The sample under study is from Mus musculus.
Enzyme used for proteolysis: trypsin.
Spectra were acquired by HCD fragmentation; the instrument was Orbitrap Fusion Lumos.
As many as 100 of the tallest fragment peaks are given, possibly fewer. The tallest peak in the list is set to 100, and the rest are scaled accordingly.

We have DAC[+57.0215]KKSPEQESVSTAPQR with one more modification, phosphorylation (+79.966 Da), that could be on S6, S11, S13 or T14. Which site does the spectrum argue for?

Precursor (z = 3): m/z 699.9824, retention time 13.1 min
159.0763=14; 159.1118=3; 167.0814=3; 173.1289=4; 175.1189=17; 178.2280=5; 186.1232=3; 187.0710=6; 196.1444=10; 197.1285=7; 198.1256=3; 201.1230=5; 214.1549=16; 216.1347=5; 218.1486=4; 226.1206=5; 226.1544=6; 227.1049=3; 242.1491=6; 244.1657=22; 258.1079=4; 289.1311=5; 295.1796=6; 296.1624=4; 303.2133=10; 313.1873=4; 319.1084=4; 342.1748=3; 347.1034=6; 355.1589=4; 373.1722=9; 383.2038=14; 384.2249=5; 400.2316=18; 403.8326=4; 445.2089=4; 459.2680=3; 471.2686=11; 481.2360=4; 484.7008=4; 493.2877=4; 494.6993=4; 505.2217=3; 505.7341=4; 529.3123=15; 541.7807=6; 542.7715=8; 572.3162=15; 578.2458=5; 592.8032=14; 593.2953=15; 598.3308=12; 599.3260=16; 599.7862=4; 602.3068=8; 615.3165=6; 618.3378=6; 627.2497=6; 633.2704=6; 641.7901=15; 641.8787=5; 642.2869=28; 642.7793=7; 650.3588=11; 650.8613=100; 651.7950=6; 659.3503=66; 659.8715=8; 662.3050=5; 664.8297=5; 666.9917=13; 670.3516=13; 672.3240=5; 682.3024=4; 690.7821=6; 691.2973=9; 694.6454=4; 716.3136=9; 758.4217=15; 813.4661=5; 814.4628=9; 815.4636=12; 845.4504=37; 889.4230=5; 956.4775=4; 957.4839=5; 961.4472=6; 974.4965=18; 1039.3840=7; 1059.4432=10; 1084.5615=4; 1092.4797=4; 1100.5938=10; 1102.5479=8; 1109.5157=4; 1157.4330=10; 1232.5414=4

Judged by y8 at 845.4504, y9 at 974.4965 and y10 at 1102.5479, the fit is to S6 and not to S11. Putting the modification on S6 matches y6 at 659.3503, y8 at 845.4504 and y9 at 974.4965; putting it on S13 does not. The site that agrees with y6 at 659.3503, y8 at 845.4504 and y9 at 974.4965 is S6 and not T14. Assigned site S6: DAC[+57.0215]KKS[+79.9663]PEQESVSTAPQR.

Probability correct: 99%
Fragment ions:
659.3503  y6
845.4504  y8
974.4965  y9
400.2316  y3
175.1189  y1
758.4217  y7
572.3162  y5
383.2038  y3-NH3
159.0763  a2
471.2686  y4
1102.5479  y10
542.7715  y10-H2O 2+
347.1034  b3
187.0710  b2
627.2497  b10 2+
664.8297  y12 2+
957.4839  y9-H2O isotope
956.4775  y9-H2O
319.1084  a3